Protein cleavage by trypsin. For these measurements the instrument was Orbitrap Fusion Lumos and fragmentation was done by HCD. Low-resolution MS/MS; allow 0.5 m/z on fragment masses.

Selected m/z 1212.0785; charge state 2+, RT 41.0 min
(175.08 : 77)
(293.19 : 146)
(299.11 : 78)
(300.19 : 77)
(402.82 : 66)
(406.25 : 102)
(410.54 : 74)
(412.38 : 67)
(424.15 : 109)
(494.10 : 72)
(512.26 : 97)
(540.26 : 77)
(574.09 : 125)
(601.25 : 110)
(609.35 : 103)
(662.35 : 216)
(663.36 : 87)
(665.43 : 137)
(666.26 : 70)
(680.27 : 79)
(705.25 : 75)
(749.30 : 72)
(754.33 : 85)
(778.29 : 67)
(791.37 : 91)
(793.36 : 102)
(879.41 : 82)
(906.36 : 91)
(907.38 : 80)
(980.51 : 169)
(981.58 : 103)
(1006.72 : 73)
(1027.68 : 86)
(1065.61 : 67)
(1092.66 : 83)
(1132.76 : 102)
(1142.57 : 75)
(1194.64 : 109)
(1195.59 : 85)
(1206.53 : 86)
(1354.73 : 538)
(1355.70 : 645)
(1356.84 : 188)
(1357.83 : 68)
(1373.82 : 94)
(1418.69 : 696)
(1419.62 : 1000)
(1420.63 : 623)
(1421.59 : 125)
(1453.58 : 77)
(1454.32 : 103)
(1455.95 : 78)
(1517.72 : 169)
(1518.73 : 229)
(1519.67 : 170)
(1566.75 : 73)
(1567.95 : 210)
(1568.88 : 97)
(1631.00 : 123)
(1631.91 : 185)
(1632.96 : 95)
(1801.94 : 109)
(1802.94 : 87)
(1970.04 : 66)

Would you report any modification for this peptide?
Yes, the peptide carries oxidation on M17.

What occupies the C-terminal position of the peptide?
R, that is, arginine.

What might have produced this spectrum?
EYMAQGLLVPDDLVVDM[Oxidation]VEDR
P(correct): 99%

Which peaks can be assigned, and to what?
175.08: y1
293.19: b2
406.25: b3-H2O
424.15: b3
662.35: b6-H2O
665.43: y5
666.26: y5 isotope
680.27: b6
793.36: b7
879.41: y7
906.36: b8
1206.53: y10
1418.69: y12
1517.72: y13
1631.00: y14

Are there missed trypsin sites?
No missed cleavages.

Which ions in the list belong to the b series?
b2, b3, b6, b7 and b8.

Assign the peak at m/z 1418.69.
m/z 1418.69 = y12; the last 12 residues (PDDLVVDMVEDR), charge 1+.